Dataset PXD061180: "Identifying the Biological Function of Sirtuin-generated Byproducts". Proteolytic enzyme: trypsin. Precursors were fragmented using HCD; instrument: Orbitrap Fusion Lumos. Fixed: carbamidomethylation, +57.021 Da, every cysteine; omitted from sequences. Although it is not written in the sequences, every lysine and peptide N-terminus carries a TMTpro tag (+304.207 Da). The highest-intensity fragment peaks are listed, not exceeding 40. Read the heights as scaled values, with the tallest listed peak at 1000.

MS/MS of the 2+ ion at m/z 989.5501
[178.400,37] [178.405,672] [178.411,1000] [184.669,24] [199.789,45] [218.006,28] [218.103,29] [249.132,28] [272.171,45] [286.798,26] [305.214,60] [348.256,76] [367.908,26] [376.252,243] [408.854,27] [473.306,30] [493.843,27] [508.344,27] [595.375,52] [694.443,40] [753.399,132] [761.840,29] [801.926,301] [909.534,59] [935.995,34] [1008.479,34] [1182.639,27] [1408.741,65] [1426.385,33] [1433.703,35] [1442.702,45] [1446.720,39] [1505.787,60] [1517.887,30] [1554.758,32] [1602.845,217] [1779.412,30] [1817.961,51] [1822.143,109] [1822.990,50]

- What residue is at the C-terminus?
  Lysine, i.e. K.

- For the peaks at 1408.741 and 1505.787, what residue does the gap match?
  Spacing 97.046 -> proline (P), residue mass 97.053.

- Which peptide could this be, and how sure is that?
  APPPESWNTVSGK
Confidence: firm

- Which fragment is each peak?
  y12²⁺ 801.926, b1 376.252, y12 1602.845, y11²⁺ 753.399, a1 348.256, y10 1408.741, tag ion 305.214, y11 1505.787, y6 909.534, y3 595.375, y4 694.443, b2 473.306, y2 508.344, y8 1182.639

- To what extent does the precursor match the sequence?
  The m/z should be 989.5481 in theory, so the error is +2.0 ppm.

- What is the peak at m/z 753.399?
  Ion y11²⁺ is the peak at m/z 753.399: the last 11 residues (PPESWNTVSGK), charge 2+.

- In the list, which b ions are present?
  b1 and b2.